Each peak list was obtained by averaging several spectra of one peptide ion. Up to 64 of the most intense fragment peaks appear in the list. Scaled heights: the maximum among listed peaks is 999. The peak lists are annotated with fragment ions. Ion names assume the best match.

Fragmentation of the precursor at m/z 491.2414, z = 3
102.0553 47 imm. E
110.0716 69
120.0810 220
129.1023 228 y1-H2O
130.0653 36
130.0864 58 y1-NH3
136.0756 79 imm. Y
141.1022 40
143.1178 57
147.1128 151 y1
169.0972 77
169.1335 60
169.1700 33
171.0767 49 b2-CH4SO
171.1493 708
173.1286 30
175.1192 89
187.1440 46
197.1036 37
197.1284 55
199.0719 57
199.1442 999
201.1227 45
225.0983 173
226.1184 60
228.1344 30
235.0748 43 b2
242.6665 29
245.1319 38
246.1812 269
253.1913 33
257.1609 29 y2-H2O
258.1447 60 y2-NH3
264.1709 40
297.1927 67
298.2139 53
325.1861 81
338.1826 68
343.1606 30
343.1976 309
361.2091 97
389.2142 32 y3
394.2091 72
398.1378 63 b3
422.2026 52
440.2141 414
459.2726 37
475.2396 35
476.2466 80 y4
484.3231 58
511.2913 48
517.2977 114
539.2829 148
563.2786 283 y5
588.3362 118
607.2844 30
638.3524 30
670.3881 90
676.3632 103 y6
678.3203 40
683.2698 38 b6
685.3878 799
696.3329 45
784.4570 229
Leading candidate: M(ox)SYVEGLLSSNQK
Estimated confidence: 90%
Not ruled out: none
Elemental formula: C62H102N16O23S
Calculated mass: 1470.7024 Da
Intensity explained: 17%
Source protein: Phosphate acetyltransferase (pta, P0A9M8)
Species: Escherichia coli
Order taken from the database: M1-S2, V4-G6, N11-Q12

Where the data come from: This one is from Escherichia coli. Frag. method: HCD.